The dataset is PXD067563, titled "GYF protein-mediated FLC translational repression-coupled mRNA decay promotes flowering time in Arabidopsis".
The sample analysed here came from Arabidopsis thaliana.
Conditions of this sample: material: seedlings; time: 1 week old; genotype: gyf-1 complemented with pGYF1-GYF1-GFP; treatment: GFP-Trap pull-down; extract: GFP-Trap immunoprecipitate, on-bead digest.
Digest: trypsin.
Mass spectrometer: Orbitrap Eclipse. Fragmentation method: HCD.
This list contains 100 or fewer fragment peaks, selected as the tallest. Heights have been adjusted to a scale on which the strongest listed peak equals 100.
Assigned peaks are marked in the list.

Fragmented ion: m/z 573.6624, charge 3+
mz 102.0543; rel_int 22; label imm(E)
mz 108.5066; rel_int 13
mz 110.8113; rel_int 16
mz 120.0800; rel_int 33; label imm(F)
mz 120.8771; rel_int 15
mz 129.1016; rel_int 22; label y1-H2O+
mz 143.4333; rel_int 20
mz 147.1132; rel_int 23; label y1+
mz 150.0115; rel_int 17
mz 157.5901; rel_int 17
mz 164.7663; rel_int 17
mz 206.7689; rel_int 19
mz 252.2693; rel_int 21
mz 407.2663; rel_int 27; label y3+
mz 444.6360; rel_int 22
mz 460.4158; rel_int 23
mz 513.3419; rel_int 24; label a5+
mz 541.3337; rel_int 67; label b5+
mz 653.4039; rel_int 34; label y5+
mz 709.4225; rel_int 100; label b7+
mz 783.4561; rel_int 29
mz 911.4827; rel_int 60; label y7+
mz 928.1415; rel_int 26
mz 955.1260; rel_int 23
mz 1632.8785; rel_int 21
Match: KIGEIPAVEEFVFLK (confidence 90%)
Modifications: none; Chemical formula: C83H131N17O22; Calculated mass: 1717.9655 Da; Precursor error: -0.1 ppm; Backbone bonds with an ion: 6 of 14